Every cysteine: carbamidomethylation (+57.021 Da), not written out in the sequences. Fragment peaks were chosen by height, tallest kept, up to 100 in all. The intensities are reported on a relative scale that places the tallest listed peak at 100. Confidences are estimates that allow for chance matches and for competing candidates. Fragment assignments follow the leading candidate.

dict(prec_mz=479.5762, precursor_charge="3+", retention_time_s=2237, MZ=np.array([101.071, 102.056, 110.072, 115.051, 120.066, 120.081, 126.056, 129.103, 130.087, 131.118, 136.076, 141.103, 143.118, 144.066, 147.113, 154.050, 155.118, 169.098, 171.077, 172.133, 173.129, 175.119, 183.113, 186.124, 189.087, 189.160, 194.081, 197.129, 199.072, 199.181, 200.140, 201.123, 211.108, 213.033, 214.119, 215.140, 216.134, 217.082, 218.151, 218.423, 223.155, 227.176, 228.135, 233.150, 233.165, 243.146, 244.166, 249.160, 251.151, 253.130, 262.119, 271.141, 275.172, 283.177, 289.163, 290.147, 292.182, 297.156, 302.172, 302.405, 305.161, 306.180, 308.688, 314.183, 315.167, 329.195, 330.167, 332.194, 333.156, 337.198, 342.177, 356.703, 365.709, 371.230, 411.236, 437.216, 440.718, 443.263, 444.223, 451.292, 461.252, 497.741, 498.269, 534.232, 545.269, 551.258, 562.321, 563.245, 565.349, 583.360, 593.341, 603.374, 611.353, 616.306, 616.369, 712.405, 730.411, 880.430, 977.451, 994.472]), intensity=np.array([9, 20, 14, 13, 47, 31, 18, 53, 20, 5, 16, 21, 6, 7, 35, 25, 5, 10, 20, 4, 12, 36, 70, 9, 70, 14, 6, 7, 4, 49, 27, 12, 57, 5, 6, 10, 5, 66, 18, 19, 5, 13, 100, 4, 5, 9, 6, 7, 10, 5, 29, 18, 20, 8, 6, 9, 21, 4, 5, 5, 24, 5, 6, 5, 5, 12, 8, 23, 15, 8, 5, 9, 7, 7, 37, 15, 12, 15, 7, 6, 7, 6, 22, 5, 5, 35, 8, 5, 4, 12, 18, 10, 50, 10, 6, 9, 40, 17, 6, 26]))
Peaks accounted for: 175.119 (y1 +R); 290.147 (y2 +D); 437.216 (y3 +F); 551.258 (y4 +N); 880.430 (y6 +SK[+114.0429]); 440.718 (y6 2+); 994.472 (y7 +N); 497.741 (y7 2+); 217.082 (b2 +SE); 330.167 (b3 +I); 534.232 (y4-NH3); 977.451 (y7-NH3); 199.072 (b2-H2O); 189.087 (a2); 302.172 (a3); 297.156 (int(INS-H2O)); 315.167 (int(INS)); 444.223 (int(NSK[+114.0429])); 102.056 (imm(E)); 120.081 (imm(F))
Peptide: SEIINSK[+114.0429]NFDR
ID confidence: very strong
Next best: -
Mods: a diglycine remnant of ubiquitin on K7
Molecular formula: C60H97N19O22
Error: +0.8 ppm
Share of listed intensity explained: 23%
Backbone bonds with an ion: 8 of 10
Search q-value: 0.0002
Taxon: Homo sapiens
Neutral mass: 1435.707 Da
Order taken from the database: S1-E2, S6-K7

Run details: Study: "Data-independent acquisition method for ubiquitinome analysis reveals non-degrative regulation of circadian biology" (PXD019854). Material from Homo sapiens was analysed. The proteins were cleaved with trypsin. Acquisition details: instrument Q Exactive, fragmentation HCD.